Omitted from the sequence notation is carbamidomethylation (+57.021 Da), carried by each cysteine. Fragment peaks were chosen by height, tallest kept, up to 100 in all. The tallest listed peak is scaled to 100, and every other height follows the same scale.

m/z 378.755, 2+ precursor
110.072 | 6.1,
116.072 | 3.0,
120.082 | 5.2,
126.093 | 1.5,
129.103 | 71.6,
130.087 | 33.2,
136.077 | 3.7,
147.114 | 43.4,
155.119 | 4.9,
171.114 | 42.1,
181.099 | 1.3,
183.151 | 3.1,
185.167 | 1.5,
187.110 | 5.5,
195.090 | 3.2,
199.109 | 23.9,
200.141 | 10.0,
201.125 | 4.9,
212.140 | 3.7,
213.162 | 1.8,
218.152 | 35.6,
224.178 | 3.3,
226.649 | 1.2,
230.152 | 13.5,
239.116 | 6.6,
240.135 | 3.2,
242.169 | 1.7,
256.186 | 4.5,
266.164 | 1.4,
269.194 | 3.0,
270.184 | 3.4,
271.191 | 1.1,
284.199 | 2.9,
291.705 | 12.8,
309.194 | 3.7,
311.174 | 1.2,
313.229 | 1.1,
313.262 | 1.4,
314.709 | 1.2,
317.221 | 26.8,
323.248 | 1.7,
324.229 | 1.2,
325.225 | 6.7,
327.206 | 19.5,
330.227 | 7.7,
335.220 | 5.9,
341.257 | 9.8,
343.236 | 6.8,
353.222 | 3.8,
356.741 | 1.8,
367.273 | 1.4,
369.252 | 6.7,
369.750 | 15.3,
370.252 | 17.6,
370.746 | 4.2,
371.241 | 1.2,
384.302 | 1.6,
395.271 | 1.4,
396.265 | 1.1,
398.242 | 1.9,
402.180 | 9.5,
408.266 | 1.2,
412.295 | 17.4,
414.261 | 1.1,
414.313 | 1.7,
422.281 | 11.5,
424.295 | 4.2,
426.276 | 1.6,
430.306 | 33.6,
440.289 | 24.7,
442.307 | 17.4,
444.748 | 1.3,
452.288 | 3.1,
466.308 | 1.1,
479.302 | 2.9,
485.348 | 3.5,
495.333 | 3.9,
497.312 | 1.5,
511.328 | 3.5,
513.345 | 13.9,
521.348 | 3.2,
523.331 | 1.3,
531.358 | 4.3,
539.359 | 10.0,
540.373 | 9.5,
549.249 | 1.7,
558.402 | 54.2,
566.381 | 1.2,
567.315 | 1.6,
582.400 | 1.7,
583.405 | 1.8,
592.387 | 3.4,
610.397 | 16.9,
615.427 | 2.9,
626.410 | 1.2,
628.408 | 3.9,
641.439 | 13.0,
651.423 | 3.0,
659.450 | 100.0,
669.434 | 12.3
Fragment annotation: y1-H2O at 129.103, y1-NH3 at 130.087, y1 at 147.114, a2 at 171.114, b2-H2O at 181.099, internal LV-CO at 185.167, b2 at 199.109, y2-H2O at 200.141, y2-NH3 at 201.125, internal TK-H2O at 212.140, internal LV at 213.162, y2 at 218.152, internal TK at 230.152, b5 2+ at 270.184, y5-NH3 2+ at 271.191, internal LVA at 284.199, b3-H2O at 309.194, y3 at 317.221, internal TKL-H2O at 325.225, b3 at 327.206, y6 2+ at 330.227, internal KLV at 341.257, internal TKL at 343.236, parent-H2O 2+ at 369.750, y4-H2O at 412.295, b4-H2O at 422.281, y4 at 430.306, b4 at 440.289, internal TKLV at 442.307, b5-H2O at 521.348, b5 at 539.359, y5 at 558.402, a6 at 582.400, b6-H2O at 592.387, b6 at 610.397, y6-H2O at 641.439, y6 at 659.450
Best match: PTKLVAK (very strong, 99%)
Elemental formula: C35H65N9O9 | Theoretical neutral mass: 755.4905 Da | Explained intensity: 75% | Neutral mass: 755.495 Da | Order taken from the database: none

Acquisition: The biological material was derived from Homo sapiens. Fragmentation technique: HCD.